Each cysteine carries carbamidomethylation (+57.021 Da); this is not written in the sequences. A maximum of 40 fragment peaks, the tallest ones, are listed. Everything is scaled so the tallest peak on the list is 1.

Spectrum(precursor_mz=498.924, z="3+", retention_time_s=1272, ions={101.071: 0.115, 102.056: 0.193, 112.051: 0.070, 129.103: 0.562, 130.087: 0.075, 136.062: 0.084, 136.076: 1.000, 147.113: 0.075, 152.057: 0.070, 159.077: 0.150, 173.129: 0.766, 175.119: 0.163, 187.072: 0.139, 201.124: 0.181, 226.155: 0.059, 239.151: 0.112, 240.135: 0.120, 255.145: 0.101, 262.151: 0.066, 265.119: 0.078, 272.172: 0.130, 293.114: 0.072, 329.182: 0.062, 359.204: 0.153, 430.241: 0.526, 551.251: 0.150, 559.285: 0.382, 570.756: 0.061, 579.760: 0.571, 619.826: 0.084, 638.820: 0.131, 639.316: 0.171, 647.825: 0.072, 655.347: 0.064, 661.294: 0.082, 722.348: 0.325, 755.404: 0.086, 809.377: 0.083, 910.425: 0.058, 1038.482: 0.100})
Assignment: SLQKQTSYEASPR
Probability: 99%
Could also be: nothing close
Modified residues: none
Chemical formula: C63H103N19O23
Explained intensity: 68%
Protein match: E3 ubiquitin-protein ligase RNF169 (RNF169, Q8NCN4)
Position in protein: 417-429
Taxon: Homo sapiens
Observed mass: 1493.750 Da
Stretches of unproven order: S1-L2
Peak labels:
| m/z | ion |
|---|---|
| 136.08 | immonium Y |
| 173.13 | a2 |
| 430.24 | y4 |
| 559.29 | y5 |
| 722.35 | y6 |
| 102.06 | immonium E |
| 201.12 | b2 |
| 639.32 | y11-NH3 2+ |
| 175.12 | y1 |
| 359.20 | y3 |
| 159.08 | int(AS) |
| 638.82 | y11-H2O 2+ |
| 272.17 | y2 |
| 101.07 | immonium Q |
| 255.15 | y2-NH3 |
| 1038.48 | y9 |
| 755.40 | b7-H2O |
| 809.38 | y7 |
| 265.12 | int(YE-CO) |
| 293.11 | int(YE) |
| 647.83 | y11 2+ |
| 329.18 | b3 |
| 910.43 | y8 |

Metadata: Organism: Homo sapiens. Proteins were subjected to digestion with trypsin. Fragment ions were generated by HCD.